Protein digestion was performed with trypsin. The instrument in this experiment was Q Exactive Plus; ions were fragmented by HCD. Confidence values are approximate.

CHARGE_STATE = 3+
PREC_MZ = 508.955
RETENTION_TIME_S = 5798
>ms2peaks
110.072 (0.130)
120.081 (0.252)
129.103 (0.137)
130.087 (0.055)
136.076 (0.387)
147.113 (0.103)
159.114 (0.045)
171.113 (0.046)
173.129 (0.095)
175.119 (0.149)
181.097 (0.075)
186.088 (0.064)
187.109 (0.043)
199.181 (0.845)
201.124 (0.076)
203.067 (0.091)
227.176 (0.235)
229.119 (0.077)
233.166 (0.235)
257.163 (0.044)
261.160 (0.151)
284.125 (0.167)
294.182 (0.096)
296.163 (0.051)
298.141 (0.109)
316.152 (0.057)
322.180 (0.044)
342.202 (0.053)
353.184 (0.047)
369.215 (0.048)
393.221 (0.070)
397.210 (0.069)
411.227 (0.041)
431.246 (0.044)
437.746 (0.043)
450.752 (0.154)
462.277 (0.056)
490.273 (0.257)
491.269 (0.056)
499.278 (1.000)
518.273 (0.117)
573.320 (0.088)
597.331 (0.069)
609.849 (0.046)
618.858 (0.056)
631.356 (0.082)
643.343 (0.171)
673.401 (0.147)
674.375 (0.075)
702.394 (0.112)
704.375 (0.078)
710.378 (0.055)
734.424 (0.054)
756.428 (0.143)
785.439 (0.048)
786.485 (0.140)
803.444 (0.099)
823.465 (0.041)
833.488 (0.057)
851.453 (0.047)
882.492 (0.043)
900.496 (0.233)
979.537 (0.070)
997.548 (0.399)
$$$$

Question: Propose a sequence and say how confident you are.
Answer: LLDSVPPTAISHFK (0.99)

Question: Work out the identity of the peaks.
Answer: [(147.113, "y1"), (294.182, "y2"), (431.246, "y3"), (518.273, "y4"), (631.356, "y5"), (702.394, "y6"), (803.444, "y7"), (900.496, "y8"), (450.752, "y8++"), (997.548, "y9"), (499.278, "y9++"), (227.176, "b2"), (342.202, "b3"), (823.465, "b8"), (129.103, "y1-H2O"), (130.087, "y1-NH3"), (785.439, "y7-H2O"), (393.221, "y7-H2O++"), (882.492, "y8-H2O"), (979.537, "y9-H2O"), (490.273, "y9-H2O++"), (411.227, "b4-H2O"), (199.181, "a2"), (159.114, "int SV-CO"), (173.129, "int IS-CO"), (187.109, "int SV"), (201.124, "int IS"), (203.067, "int DS"), (229.119, "int LD"), (296.163, "int PPT"), (298.141, "int LDS-H2O"), (316.152, "int LDS"), (110.072, "imm(H)"), (120.081, "imm(F)")]

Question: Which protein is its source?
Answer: Nucleolar RNA helicase 2 (Ddx21, Q9JIK5), residues 654 to 667.